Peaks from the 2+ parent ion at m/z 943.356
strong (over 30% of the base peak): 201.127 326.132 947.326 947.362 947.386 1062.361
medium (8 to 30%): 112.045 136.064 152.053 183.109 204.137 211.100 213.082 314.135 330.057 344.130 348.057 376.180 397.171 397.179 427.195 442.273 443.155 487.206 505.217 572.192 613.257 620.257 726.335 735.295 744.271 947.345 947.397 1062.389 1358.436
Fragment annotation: 204.137 -> y2 +GK | 376.180 -> y4 +GD | 505.217 -> y5 +E | 620.257 -> y6 +D | 947.362 -> y9 +PDD | 1062.389 -> y10 +D | 1358.436 -> y12 +S[+79.9663]E | 487.206 -> y5-H2O | 326.132 -> b3-H2O | 397.171 -> b4-H2O | 726.335 -> b7-H3PO4 | 201.127 -> a2
Possible peptides:
  EVDALS[+79.9663]EDPDDDEGDGK - 90%
Share of listed intensity explained: 41%
Bonds covered: 7 of 16
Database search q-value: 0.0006
Stretches of unproven order: E1-L5, S6-E7, P9-D11, G14-D15, G16-K17

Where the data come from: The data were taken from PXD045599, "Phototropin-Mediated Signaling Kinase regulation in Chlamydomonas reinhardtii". The specimen is from Chlamydomonas reinhardtii. Digested with trypsin. Which instrument? TripleTOF 5600.